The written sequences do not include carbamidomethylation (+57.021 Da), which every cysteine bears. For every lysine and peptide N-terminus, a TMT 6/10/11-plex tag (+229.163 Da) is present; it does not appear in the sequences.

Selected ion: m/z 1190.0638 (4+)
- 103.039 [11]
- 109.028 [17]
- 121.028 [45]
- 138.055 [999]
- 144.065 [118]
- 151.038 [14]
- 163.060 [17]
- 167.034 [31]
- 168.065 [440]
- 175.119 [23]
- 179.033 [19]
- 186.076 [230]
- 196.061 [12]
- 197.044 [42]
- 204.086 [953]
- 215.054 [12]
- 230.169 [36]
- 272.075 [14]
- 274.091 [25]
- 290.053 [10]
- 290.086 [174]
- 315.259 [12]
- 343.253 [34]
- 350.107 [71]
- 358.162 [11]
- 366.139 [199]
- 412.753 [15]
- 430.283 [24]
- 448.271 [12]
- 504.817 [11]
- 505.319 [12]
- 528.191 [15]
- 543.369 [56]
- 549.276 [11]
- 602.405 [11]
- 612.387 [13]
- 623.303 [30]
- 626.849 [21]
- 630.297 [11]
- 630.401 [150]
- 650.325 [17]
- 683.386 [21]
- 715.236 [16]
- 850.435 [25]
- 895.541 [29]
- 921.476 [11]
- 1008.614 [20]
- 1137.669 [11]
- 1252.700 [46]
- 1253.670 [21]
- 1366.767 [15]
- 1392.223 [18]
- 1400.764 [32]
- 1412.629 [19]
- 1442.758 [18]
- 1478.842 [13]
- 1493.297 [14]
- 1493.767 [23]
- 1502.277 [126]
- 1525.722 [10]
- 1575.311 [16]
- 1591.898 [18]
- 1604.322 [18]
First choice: LSLSPPAIEDLLLSSNASLTCTLR with an N-glycan of about 1956 Da, composition not settled, taking the precursor as the M+1 isotope peak [fairly confident, 90%]
Labelled peaks:
138.06: HexNAc fragment
204.09: HexNAc
168.07: HexNAc-2H2O
186.08: HexNAc-H2O
366.14: HexHexNAc
630.40: b4
144.07: HexNAc fragment
543.37: b3
1252.70: b10
230.17: cleaved tag
343.25: b1
1400.76: Y0^2+
623.30: int(PPAIED)
895.54: b7
850.44: y7
430.28: b2
175.12: y1
1008.61: b8
650.33: y5
1575.31: Y1+Fuc^2+
528.19: Hex2HexNAc
1478.84: b12
612.39: b4-18
315.26: a1
602.41: a4
1137.67: b9
549.28: y4
921.48: y8

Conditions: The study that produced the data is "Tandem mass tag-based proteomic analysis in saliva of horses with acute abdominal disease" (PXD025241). Source species: Equus caballus. The sample: material: saliva; mixed conditions: acute abdominal disease and healthy horses with pooled internal standard. Digestion was done with trypsin. The mass spectrometer used for acquisition was Q Exactive Plus.